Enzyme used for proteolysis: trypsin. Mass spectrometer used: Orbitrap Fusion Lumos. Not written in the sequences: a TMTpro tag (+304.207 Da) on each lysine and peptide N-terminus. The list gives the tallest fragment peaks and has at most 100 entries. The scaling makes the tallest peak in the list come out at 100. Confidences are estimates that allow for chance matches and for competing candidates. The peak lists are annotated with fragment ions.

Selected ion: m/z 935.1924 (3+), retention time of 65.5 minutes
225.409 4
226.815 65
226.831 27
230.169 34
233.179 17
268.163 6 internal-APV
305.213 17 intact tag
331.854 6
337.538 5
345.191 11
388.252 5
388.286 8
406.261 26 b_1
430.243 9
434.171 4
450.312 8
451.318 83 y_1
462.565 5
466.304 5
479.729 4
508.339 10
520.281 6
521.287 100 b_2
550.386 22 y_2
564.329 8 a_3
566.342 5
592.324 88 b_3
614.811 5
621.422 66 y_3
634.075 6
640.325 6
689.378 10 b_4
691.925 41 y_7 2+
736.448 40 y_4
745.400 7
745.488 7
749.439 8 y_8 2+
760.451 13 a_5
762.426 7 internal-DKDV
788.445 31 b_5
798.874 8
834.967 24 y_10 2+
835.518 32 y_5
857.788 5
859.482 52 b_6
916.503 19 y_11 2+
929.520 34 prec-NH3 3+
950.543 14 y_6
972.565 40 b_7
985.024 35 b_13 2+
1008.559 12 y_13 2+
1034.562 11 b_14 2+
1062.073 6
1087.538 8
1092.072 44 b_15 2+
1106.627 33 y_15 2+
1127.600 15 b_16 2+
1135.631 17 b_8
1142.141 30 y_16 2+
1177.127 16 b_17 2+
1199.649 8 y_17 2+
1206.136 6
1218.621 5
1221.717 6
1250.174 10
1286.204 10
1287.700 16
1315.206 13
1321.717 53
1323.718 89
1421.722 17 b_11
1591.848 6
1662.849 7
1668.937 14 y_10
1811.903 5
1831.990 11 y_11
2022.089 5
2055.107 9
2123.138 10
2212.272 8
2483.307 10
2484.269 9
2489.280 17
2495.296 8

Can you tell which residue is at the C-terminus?
Residue: lysine (K).

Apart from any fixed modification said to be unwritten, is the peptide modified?
Negative.

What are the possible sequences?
{"TDAPVALYGNDKDVDAVK": "confident, 99%"}

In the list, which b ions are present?
b1, b2, b3, b4, b5, b6, b7, b8, b11, b13, b14, b15, b16 and b17.

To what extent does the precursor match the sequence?
Error in ppm: -1.1 (calculated m/z 935.1934).

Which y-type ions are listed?
y1, y2, y3, y4, y5, y6, y7, y8, y10, y11, y13, y15, y16 and y17.